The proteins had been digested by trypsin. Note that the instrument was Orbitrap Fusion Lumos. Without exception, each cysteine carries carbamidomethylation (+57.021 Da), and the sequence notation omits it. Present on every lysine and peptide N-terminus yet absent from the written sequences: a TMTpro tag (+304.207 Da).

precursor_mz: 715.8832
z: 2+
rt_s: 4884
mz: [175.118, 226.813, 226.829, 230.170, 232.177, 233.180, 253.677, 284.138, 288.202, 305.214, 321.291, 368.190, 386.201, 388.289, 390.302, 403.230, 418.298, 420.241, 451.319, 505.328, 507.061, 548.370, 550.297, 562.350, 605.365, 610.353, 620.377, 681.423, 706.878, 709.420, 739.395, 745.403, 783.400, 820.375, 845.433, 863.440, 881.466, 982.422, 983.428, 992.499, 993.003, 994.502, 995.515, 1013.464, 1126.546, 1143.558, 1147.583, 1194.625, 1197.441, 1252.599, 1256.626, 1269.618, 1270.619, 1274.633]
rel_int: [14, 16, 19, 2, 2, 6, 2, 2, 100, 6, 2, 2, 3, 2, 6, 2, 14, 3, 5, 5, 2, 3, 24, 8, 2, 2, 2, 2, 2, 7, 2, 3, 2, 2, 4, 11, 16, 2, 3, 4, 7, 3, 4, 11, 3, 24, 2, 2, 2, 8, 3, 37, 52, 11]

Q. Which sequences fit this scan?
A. LSGFGN[+0.9840]FDLR
Estimated confidence: very strong, 99%
Other possibilities: none in contention

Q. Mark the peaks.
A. y2 (288.202); y4 (550.297); b8 (1143.558); b6 (881.466); b1 (418.298); y1 (175.118); y9 (1013.464); b3 (562.350); b4 (709.420); a1 (390.302); intact tag (305.214); b2 (505.328); y3-NH3 (386.201); a4 (681.423); parent-H2O++ (706.878); y3 (403.230)